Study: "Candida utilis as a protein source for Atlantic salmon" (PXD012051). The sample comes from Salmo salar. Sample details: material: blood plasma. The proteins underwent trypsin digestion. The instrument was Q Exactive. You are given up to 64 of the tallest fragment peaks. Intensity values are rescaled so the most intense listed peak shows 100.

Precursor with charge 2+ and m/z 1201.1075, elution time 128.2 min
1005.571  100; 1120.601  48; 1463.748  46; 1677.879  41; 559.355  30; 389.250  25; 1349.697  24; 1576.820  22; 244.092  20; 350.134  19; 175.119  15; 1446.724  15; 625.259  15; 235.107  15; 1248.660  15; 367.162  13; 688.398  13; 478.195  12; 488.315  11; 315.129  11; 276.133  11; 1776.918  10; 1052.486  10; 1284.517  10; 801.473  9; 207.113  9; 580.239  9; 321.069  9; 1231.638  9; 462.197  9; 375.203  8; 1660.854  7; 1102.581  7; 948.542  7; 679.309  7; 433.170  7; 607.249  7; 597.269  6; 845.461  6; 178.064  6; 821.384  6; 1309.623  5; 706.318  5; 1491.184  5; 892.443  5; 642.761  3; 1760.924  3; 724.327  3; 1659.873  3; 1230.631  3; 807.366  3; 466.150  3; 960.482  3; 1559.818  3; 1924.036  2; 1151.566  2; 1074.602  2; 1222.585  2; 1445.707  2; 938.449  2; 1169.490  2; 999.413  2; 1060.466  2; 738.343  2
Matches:
  YADQFVTLNTQN[Deamidated]GFLEAVTLR - very strong
Formula: C108H165N27O35 | Calculated monoisotopic mass: 2400.1961 Da | Precursor mass error: +1.8 ppm | Matched intensity: 84% | Backbone bonds with an ion: 18 of 20 | Protein: Complement C5 isoform X1 (c5, A0A1S3PRG9) | Protein positions: 67-87 | Protein's organism: Salmo salar | Precursor neutral mass: 2400.200 Da
Peaks accounted for: 175.119 is y1+ | 207.113 is a2+ | 235.107 is b2+ | 244.092 is int. DQ | 276.133 is int. QF | 315.129 is int. ADQ | 350.134 is b3+ | 375.203 is int. QFV | 389.250 is y3+ | 462.197 is int. ADQF | 478.195 is b4+ | 488.315 is y4+ | 559.355 is y5+ | 597.269 is a5+ | 607.249 is b5-H2O+ | 625.259 is b5+ | 688.398 is y6+ | 706.318 is b6-H2O+ | 724.327 is b6+ | 801.473 is y7+ | 807.366 is b7-H2O+ | 938.449 is b8+ | 948.542 is y8+ | 1005.571 is y9+ | 1052.486 is b9+ | 1102.581 is y10-H2O+ | 1120.601 is y10+ | 1230.631 is y11-H2O+ | 1231.638 is y11-NH3+ | 1248.660 is y11+ | 1349.697 is y12+ | 1446.724 is y13-NH3+ | 1463.748 is y13+ | 1559.818 is y14-NH3+ | 1576.820 is y14+ | 1659.873 is y15-H2O+ | 1660.854 is y15-NH3+ | 1677.879 is y15+ | 1776.918 is y16+ | 1924.036 is y17+